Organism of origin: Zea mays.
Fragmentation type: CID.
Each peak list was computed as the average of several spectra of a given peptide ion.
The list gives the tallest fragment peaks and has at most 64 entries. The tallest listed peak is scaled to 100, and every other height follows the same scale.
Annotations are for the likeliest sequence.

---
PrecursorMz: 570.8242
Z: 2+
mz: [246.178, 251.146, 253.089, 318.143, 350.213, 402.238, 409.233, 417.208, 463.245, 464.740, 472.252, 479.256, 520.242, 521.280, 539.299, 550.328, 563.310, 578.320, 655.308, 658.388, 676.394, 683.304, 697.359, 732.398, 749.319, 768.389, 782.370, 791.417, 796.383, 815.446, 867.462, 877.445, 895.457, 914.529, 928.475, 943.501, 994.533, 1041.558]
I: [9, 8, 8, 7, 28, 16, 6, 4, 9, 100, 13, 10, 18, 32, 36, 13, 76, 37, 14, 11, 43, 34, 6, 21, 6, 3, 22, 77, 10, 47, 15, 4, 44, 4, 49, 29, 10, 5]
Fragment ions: 246.178 y2 +VK | 409.233 y3 +Y | 563.310 y5 +PG | 676.394 y6 +L | 791.417 y7 +D | 928.475 y8 +H | 464.740 y8++ | 1041.558 y9 +L | 521.280 y9++ | 350.213 b3 +VLH | 578.320 b5 +DL | 732.398 b7 +PG | 895.457 b8 +Y | 877.445 b8-H2O | 550.328 a5 | 867.462 a8 | 251.146 internal LH | 253.089 internal HD | 318.143 internal PGY | 417.208 internal PGYV | 479.256 internal LHDL
Peptide call: VLHDLPGYVK (99%)
Elemental formula: C54H85N13O14
Share of listed intensity explained: 67%
Cleavages seen: 7 of 9
Residues the ladder does not order: P6-G7, V9-K10